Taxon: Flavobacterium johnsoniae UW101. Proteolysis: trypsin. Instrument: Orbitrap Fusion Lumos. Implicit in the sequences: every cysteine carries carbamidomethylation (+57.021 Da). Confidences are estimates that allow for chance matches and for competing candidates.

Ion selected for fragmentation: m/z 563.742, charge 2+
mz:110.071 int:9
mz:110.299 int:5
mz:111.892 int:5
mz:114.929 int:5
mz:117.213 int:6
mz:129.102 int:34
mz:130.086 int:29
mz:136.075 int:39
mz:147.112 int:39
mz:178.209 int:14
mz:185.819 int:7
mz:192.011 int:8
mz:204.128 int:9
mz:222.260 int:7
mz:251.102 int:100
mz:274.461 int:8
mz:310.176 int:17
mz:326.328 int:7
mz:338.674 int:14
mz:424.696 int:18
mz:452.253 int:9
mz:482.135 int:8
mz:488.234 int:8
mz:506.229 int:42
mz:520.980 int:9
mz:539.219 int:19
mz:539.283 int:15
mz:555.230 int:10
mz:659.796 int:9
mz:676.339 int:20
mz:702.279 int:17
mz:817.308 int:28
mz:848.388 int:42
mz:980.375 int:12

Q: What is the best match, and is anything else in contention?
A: DYGDHSAAYK, 0.99

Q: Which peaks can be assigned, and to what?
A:
ion	m/z
immonium H	110.071
y1-18	129.102
y1-17	130.086
immonium Y	136.075
y1	147.112
a2	251.102
y2	310.176
y6^2	338.674
y8^2	424.696
y4	452.253
y9^2	506.229
y5	539.283
parent-17^2	555.230
y6	676.339
b8	817.308
y8	848.388
b9	980.375

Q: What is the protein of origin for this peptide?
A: Adenylosuccinate lyase (Fjoh_0424, A5FMW1), residues 173 to 182.